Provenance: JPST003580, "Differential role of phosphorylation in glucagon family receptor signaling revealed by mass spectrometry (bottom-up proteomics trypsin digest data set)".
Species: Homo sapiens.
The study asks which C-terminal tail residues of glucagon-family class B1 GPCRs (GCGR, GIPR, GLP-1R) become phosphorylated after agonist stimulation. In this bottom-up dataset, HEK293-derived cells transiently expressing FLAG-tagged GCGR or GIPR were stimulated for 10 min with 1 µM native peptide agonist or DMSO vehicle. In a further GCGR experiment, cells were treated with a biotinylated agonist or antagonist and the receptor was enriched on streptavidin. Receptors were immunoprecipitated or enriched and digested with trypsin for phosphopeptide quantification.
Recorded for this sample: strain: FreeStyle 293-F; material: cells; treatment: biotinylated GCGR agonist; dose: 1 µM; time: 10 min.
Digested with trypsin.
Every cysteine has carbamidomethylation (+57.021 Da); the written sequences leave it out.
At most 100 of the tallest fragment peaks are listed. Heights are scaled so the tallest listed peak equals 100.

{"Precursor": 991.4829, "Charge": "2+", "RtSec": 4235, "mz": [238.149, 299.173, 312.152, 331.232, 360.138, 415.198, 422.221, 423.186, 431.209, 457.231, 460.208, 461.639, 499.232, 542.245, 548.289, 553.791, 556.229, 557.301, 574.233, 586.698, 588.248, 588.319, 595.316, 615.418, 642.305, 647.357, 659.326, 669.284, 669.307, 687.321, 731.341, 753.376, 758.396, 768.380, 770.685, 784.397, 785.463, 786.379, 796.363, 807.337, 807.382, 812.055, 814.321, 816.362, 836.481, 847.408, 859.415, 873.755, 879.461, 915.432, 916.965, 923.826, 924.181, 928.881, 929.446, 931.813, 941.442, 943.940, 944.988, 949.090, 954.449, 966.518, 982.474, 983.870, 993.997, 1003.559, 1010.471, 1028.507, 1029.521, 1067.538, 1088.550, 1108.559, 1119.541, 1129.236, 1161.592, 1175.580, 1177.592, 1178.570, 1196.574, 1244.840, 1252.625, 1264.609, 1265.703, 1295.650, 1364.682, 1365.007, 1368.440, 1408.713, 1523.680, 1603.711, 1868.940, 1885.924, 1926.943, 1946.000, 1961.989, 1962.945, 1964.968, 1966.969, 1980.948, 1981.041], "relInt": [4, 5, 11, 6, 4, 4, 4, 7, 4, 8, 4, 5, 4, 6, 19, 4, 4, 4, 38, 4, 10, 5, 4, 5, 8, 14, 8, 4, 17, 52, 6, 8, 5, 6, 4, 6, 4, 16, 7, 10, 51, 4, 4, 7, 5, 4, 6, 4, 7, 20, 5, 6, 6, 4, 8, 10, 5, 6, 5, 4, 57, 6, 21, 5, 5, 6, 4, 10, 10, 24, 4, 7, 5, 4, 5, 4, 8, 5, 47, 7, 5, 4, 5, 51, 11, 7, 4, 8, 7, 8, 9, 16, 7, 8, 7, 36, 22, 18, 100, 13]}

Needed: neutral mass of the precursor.
1980.951 Da. Working: subtract the proton mass 1.00728 from the m/z, then multiply by 2.

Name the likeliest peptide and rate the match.
VTEEDIVELFCVCGALK, probability 0.99

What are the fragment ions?
312.152 [b3-H2O]; 331.232 [y3]; 360.138 [internal TEE]; 457.231 [internal EDIV]; 548.289 [y5]; 556.229 [b5-H2O]; 574.233 [b5]; 647.357 [y6]; 659.326 [a6]; 669.307 [b6-H2O]; 687.321 [b6]; 753.376 [y13-H2O^2]; 768.380 [b7-H2O]; 786.379 [b7]; 807.382 [y7]; 915.432 [b8]; 954.449 [y8]; 982.474 [precursor-H2O^2]; 1028.507 [b9]; 1067.538 [y9]; 1175.580 [b10]; 1178.570 [y10-H2O]; 1196.574 [y10]; 1295.650 [y11]; 1408.713 [y12]

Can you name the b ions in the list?
b5, b6, b7, b8, b9 and b10.